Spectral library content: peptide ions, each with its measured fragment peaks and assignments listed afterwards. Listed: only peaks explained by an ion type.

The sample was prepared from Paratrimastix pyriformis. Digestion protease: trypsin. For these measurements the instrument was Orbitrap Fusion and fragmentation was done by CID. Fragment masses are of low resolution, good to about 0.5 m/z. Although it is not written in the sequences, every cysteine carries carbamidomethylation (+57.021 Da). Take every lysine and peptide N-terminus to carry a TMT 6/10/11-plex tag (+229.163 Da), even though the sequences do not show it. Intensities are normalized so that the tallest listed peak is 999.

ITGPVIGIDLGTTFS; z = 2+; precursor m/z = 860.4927
697.4 (581) "b5"
740.3 (567) "y7"
741.2 (118) "y7 iso1"
810.5 (774) "b6"
851.5 (999) "precursor-H2O 2+"
910.6 (536) "y9"
980.7 (701) "b8"
1023.7 (494) "y10"
1095.8 (346) "b9"
1209.0 (590) "b10"
1266.0 (251) "b11"
1367.0 (394) "b12"
1377.9 (184) "y14"
Confidence in the match: confident

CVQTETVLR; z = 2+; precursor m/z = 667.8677
362.2 (249) "a1"
390.2 (394) "b1"
461.2 (184) "a2"
488.3 (931) "y4"
617.3 (617) "y5 or b3"
658.9 (999) "precursor-H2O 2+"
700.3 (83) "b4-H2O"
718.4 (433) "y6"
829.4 (106) "b5-H2O or y7-NH3"
846.4 (340) "y7"
847.4 (762) "b5"
848.4 (66) "b5 iso1"
930.4 (229) "b6-H2O"
945.5 (505) "y8"
948.5 (389) "b6"
1029.5 (168) "b7-H2O"
1160.7 (603) "b8"
Confidence in the match: confident

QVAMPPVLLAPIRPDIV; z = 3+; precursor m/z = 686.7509
405.7 (93) "y7 2+"
441.0 (26) "y8 2+"
443.4 (41) "y4"
444.4 (14) "y4 iso1"
476.8 (86) "b7 2+"
533.6 (588) "b8 2+"
590.1 (969) "b9 2+"
599.3 (27) "y5"
625.7 (999) "b10 2+"
659.3 (147) "b4"
660.3 (63) "b4 iso1"
700.8 (77) "y13 2+"
809.3 (948) "y7"
880.6 (159) "y8"
881.7 (97) "y8 iso1"
952.5 (46) "b7"
953.6 (33) "b7 iso1"
971.4 (84) "b16 2+"
993.7 (44) "y9"
994.7 (34) "y9 iso1"
1065.7 (35) "b8"
1066.7 (23) "b8 iso1"
Confidence in the match: confident

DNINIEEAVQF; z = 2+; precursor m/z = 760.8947
276.1 (150) "y2-H2O"
294.2 (312) "y2"
393.3 (49) "y3"
686.4 (45) "b4"
751.9 (307) "precursor-H2O 2+"
799.5 (159) "b5"
928.5 (110) "b6"
929.7 (22) "b6 iso1"
1057.6 (115) "b7"
1128.7 (263) "b8"
1227.8 (999) "b9"
1228.6 (49) "b9 iso1"
Confidence in the match: confident